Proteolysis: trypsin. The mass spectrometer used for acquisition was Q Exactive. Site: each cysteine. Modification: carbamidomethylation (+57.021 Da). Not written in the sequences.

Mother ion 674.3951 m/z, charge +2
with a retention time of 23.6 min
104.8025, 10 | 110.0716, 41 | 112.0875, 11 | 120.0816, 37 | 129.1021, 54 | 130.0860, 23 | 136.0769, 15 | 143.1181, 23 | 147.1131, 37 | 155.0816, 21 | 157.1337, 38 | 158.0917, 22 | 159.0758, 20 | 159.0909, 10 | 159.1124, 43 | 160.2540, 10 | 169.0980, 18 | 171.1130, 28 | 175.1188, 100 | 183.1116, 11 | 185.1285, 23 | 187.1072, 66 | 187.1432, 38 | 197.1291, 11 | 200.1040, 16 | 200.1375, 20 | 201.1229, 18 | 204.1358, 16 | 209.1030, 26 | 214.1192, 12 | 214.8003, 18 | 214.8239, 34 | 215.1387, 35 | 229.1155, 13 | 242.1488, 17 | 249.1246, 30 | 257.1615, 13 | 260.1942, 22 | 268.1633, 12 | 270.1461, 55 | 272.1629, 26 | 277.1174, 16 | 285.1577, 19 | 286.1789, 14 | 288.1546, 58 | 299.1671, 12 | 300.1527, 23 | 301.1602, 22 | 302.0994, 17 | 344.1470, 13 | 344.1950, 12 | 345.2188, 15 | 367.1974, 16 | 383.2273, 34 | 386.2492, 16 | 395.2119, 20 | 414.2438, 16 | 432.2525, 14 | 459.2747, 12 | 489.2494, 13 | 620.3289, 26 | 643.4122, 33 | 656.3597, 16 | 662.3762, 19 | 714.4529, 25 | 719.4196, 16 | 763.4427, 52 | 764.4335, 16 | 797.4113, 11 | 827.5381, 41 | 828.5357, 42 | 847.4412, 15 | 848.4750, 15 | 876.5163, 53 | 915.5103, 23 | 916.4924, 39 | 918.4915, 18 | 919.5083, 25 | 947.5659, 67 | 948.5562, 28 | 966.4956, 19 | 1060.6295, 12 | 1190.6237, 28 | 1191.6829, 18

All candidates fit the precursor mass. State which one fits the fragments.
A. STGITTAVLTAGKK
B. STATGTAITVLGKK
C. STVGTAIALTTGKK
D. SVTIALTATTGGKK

The peptide is SVTIALTATTGGKK (D).

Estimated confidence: secure
Identified fragments:
y1 147.1131
y7 662.3762
y8 763.4427
y9 876.5163
y10 947.5659
y11 1060.6295
b2 187.1072
b3 288.1546
y1-H2O 129.1021
y1-NH3 130.0860
b2-H2O 169.0980
b3-H2O 270.1461
b4-H2O 383.2273
a2 159.1124
internal TGGK 344.1950